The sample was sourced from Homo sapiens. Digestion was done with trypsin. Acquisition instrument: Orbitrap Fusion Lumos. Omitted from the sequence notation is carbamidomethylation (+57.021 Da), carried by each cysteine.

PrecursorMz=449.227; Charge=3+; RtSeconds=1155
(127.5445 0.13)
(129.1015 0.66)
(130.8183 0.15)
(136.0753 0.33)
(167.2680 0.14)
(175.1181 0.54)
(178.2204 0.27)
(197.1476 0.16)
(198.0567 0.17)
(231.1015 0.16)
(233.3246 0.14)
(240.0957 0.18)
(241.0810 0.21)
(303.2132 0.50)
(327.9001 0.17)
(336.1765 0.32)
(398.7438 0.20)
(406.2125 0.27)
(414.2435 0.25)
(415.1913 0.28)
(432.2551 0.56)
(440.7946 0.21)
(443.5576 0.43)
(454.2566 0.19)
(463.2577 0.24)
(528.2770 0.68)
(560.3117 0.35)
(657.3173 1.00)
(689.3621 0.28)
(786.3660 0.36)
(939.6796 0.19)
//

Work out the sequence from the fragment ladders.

Charge 3+ and m/z 449.227 put the neutral mass of the precursor at 1344.659 Da.

The y-ion series, read from the C-terminus, with a start of 19.018 (water plus a proton):
y1 175.1181: +156.1003 = R
y2 303.2132: +128.0951 = K
y3 432.2551: +129.0419 = E
y4 560.3117: +128.0566 = Q
y5 689.3621: +129.0504 = E
From the last y ion up to MH+: 656.30 = a gap, left open

b series | from N-terminus | start H+ (1.007):
b? 415.1913: +414.1840 = a gap, left open
b? 528.2770: +113.0857 = L/I
b? 657.3173: +129.0403 = E
b? 786.3660: +129.0487 = E

Result: <414.1840>LEEQEKR, incomplete where a mass is shown. I and L are not distinguished.

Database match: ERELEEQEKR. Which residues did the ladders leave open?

Gap 414.1840 -> ERE (414.186)
Peptide mass: 1344.663 Da (calculated).

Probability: 0.98
Assigned peaks: 175.1181 is y1, 303.2132 is y2, 336.1765 is y5-H2O^2+, 406.2125 is y9^3+, 414.2435 is y3-H2O, 415.1913 is b3, 432.2551 is y3, 443.5576 is parent-NH3^3+, 528.2770 is b4, 560.3117 is y4, 657.3173 is b5, 689.3621 is y5, 786.3660 is b6